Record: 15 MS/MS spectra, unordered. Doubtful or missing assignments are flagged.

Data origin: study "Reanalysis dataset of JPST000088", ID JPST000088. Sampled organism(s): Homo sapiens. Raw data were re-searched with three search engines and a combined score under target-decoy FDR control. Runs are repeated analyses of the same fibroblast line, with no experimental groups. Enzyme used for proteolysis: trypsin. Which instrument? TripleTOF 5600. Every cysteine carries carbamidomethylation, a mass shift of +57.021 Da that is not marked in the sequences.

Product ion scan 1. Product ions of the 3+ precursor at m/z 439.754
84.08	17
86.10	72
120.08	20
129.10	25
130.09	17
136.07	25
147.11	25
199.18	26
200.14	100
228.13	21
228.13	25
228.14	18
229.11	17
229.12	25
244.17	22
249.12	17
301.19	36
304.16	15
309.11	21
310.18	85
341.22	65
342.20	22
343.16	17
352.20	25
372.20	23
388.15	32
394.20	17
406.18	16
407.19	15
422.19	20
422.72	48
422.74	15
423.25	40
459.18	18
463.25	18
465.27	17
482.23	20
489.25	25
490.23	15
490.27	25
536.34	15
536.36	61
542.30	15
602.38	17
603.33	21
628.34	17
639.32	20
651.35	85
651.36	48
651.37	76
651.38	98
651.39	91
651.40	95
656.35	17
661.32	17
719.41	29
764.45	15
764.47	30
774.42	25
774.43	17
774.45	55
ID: not identified

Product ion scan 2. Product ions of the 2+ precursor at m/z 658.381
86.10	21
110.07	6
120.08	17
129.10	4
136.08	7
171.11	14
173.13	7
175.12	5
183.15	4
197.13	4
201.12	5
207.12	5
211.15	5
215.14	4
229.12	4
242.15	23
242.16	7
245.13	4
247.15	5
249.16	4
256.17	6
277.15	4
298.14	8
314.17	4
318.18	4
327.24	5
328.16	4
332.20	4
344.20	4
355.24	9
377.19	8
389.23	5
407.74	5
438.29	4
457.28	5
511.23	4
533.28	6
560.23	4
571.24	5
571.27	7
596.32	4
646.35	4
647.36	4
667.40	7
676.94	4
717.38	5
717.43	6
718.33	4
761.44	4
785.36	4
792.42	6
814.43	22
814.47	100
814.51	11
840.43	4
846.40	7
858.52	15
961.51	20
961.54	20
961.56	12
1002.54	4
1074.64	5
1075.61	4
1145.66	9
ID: no confident match

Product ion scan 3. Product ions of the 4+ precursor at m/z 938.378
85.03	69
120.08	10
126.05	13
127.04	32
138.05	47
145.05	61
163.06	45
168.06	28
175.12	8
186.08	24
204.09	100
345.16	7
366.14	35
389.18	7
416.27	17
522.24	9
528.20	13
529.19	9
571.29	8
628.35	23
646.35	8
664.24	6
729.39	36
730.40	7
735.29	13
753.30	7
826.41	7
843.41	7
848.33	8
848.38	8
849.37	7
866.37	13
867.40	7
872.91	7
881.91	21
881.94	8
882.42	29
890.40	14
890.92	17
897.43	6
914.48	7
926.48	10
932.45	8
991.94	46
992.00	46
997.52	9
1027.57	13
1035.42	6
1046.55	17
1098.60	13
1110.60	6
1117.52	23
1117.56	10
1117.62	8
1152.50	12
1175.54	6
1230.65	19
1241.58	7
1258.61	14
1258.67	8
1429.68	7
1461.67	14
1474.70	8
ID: unassigned

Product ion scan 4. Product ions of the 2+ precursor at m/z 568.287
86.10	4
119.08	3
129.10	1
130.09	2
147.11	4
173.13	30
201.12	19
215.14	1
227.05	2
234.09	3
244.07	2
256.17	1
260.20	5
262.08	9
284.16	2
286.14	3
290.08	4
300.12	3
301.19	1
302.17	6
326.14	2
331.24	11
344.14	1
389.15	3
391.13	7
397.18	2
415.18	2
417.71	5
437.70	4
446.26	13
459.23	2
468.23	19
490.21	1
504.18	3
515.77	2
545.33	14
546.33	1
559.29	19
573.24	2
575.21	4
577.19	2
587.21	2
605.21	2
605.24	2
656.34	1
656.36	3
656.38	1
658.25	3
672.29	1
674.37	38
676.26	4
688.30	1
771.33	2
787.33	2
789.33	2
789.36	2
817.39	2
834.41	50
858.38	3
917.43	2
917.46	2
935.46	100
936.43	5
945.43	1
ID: VTNM(ox)EVALDK (moderate, 65%) or none of these (very low, 35%)
Fragment annotation:
- 935.46: y8
- 674.37: y6
- 173.13: a2
- 559.29: precursor-H2O^2+
- 468.23: y8^2+
- 201.12: b2
- 545.33: y5
- 446.26: y4
- 262.08: internal NM(ox)
- 391.13: internal NM(ox)E
- 147.11: y1
- 86.10: imm L/I
- 656.36: y6-H2O
- 234.09: internal NM(ox)-CO
- 459.23: y8-H2O^2+
- 917.43: y8-H2O
- 130.09: y1-NH3
- 573.24: b5-H2O
- 129.10: y1-H2O

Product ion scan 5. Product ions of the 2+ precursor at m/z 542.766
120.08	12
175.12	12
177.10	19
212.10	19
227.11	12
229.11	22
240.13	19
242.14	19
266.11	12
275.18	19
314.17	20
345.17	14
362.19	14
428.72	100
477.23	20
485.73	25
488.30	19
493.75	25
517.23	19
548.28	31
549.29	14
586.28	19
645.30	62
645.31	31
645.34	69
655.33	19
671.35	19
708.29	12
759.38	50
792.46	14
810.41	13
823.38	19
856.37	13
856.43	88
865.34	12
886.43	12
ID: IDPNPADSQK (moderate, 75%) or none of these (very low, 25%)
Fragment annotation:
- 428.72: y8^2+
- 856.43: y8
- 759.38: y7
- 548.28: y5
- 645.31: y6
- 477.23: y4
- 345.17: y3-NH3

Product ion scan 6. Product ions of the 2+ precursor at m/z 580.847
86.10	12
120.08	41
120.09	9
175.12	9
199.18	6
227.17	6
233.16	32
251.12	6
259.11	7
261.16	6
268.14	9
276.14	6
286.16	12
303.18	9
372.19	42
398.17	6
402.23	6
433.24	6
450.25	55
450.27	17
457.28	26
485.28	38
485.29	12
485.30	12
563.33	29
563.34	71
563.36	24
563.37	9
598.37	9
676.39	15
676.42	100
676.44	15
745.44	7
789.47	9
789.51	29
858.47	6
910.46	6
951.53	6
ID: (pyro)-QIFILLFQR (high, 90%)
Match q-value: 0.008
Fragment annotation:
- 676.42: y5
- 450.25: y3
- 372.19: b3
- 485.28: b4
- 789.51: y6
- 563.33: y4
- 457.28: a4
- 86.10: imm L/I
- 286.16: y2-NH3
- 303.18: y2
- 175.12: y1

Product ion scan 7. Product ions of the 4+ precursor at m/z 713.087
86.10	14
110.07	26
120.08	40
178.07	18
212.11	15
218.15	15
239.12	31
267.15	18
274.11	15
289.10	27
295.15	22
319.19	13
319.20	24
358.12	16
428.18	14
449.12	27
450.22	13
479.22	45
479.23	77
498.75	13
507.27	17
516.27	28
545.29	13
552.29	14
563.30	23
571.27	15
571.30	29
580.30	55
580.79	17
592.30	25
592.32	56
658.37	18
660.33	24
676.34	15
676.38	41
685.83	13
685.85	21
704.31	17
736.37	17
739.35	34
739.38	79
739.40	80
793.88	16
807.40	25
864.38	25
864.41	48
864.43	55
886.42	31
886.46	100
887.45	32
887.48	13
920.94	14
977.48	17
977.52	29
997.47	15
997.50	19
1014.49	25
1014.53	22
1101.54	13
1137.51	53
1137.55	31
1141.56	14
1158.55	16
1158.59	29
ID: no reliable match

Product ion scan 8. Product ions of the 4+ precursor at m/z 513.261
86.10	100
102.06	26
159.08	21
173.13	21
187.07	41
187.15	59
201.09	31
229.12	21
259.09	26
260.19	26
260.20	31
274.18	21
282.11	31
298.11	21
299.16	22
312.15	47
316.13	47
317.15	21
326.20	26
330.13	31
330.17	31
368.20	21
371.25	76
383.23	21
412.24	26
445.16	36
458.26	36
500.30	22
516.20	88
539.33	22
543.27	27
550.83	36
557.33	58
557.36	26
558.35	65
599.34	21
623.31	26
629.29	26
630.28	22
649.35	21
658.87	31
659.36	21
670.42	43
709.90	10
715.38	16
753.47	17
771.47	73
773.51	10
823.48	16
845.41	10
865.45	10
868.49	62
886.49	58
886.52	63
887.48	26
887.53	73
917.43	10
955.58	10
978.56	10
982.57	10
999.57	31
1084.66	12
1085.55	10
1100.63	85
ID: no reliable match

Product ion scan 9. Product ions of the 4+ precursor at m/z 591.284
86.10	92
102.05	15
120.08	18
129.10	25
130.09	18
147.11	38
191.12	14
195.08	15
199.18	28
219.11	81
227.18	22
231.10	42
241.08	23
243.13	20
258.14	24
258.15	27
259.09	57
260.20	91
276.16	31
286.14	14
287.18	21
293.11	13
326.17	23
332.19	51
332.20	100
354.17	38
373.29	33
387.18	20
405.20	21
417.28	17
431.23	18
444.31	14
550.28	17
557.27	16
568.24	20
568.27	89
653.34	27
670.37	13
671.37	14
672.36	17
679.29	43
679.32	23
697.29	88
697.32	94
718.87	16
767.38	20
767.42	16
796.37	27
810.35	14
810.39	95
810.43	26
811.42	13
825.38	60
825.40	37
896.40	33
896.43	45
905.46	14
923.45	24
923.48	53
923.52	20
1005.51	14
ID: no peptide assigned

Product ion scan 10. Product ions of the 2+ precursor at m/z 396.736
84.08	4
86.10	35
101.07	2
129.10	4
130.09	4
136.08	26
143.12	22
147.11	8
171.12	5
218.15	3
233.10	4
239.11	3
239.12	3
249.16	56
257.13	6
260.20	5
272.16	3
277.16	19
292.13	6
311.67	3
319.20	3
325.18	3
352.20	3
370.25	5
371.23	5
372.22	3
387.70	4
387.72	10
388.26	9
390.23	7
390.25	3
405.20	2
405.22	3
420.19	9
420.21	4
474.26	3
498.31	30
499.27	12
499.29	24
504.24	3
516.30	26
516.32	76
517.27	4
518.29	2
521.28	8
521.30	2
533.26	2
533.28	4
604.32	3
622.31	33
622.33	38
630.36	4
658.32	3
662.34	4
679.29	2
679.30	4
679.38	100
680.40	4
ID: LYGAQIK (moderate, 80%) or none of these (very low, 20%)
Fragment annotation:
- 679.38: y6
- 516.32: y5
- 249.16: a2
- 86.10: imm L/I
- 136.08: imm Y
- 499.29: y5-NH3
- 277.16: b2
- 420.19: internal YGAQ
- 388.26: y3
- 147.11: y1
- 292.13: internal YGA
- 257.13: internal GAQ
- 371.23: y3-NH3
- 260.20: y2
- 130.09: y1-NH3
- 662.34: y6-NH3
- 129.10: y1-H2O
- 84.08: imm K-NH3
- 533.28: b5

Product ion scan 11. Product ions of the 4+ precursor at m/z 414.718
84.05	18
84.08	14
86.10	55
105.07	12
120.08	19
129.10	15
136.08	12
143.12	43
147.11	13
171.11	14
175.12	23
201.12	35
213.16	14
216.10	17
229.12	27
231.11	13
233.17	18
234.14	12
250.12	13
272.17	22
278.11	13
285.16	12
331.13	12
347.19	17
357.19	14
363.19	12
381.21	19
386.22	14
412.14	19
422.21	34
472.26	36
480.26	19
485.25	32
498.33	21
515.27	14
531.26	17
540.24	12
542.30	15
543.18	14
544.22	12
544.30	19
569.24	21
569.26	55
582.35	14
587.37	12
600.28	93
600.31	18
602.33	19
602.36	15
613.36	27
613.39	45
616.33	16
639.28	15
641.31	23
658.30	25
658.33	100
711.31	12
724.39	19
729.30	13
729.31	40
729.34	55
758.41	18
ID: unidentified

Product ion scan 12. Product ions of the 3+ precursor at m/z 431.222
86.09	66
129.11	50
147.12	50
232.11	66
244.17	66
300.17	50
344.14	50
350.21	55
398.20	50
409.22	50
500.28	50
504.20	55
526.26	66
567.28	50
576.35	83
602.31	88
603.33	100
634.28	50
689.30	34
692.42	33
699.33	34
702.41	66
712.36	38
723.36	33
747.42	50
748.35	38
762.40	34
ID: no confident match

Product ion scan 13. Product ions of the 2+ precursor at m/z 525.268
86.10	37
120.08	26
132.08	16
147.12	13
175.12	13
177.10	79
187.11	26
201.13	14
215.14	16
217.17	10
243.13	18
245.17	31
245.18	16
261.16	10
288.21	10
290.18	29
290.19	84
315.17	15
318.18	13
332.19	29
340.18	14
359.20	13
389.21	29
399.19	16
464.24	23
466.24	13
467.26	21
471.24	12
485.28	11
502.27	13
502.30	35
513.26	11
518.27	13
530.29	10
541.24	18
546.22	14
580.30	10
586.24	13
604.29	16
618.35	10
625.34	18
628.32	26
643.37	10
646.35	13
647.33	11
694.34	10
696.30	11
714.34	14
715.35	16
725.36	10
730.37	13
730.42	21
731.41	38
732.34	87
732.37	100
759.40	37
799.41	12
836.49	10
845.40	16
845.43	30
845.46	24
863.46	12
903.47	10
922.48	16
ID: no peptide assigned

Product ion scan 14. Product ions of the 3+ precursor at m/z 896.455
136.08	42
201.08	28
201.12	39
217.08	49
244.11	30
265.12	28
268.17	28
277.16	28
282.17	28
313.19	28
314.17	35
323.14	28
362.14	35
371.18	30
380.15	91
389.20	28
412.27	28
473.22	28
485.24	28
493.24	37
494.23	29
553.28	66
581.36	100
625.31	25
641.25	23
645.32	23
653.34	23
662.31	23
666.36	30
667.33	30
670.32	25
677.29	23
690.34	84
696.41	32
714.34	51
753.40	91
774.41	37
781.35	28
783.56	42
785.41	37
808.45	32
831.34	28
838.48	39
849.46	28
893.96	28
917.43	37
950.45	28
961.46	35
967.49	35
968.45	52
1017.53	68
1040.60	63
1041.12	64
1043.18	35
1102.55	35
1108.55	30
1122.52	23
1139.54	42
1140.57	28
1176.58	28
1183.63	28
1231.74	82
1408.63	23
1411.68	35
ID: no reliable match

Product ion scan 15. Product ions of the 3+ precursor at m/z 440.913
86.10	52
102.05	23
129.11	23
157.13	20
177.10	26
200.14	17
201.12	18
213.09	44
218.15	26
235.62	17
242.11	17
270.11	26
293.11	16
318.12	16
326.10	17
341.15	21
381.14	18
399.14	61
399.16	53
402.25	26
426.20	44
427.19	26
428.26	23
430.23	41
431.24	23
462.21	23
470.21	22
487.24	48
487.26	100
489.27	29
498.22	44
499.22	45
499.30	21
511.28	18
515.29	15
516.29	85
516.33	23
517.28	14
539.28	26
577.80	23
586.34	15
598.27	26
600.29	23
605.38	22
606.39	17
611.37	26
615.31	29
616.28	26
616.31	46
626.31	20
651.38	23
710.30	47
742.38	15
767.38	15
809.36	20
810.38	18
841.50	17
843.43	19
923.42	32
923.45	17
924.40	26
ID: unknown